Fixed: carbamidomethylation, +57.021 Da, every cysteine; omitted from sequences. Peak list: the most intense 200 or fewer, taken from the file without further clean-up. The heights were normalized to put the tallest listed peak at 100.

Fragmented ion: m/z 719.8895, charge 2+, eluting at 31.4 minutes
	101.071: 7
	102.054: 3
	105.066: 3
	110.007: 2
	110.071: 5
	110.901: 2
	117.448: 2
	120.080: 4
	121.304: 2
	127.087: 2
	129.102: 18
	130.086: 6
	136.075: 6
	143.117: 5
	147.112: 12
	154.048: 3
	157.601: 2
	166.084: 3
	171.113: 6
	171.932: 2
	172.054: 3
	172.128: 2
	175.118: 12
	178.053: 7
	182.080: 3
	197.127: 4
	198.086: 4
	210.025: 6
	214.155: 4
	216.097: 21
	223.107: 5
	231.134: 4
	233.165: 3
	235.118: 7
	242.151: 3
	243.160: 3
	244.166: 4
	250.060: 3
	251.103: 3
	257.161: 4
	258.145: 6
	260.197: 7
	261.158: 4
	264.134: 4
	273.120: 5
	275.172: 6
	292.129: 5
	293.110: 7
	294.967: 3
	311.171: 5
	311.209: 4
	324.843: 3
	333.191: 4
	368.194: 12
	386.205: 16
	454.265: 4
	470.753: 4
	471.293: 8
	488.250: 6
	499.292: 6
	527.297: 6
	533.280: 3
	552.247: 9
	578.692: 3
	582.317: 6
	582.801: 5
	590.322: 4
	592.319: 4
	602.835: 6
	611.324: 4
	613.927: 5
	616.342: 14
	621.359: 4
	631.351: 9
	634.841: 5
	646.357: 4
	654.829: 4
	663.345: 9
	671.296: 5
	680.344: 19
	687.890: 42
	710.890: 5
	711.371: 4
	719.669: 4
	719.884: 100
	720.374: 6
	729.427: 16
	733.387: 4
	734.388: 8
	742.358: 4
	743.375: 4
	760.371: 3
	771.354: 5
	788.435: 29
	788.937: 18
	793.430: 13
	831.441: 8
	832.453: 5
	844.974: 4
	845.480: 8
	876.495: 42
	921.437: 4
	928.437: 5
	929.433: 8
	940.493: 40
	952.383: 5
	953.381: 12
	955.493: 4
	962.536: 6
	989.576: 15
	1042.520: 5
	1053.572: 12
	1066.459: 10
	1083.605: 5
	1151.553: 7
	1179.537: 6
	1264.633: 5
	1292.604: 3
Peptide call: LGSQIFIKEM[Oxidation]TR
Confidence in the match: near certain, 99%
Not ruled out: none found
Modifications: oxidation on M10
Formula: C63H107N17O19S
Theoretical neutral mass: 1437.7650 Da
Precursor error: -0.4 ppm
Explained intensity: 41%
Backbone bonds with an ion: 10 of 11
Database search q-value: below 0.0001
From protein: Tight junction protein 2 (Tjp2, Q9Z0U1)
Location: 303-314
Species: Mus musculus
Order taken from the database: E9-M10
Ions assigned: precursor-CH4SO 2+ at 687.890, y7-CH4SO at 876.495, y7 at 940.493, y5 at 680.344, b4 at 386.205, y6-CH4SO at 729.427, y8-CH4SO at 989.576, y5-CH4SO at 616.342, y6 at 793.430, y8 at 1053.572, b4-H2O at 368.194, y1 at 175.118, y4 at 552.247, y11-CH4SO 2+ at 631.351, y11 2+ at 663.345, a5 at 471.293, imm(Q) at 101.071, y8 2+ at 527.297, y4-CH4SO at 488.250, b2 at 171.113, b3 at 258.145, b5 at 499.292, b10 2+ at 582.317, internal GSQ at 273.120, y9-NH3 2+ at 582.801, precursor-H2O 2+ at 710.890, y10 2+ at 634.841, a2 at 143.117, precursor-NH3 2+ at 711.371, y7 2+ at 470.753, y11-NH3 2+ at 654.829, imm(F) at 120.080, b6 at 646.357, imm(E) at 102.054

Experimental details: Sample organism: Mus musculus. The sample: material: keratinocytes; genotype: Cre-inducible TurboID-MAP3K1 transgenic. The sample was digested using trypsin. MS instrument: Orbitrap Eclipse | fragmentation: HCD.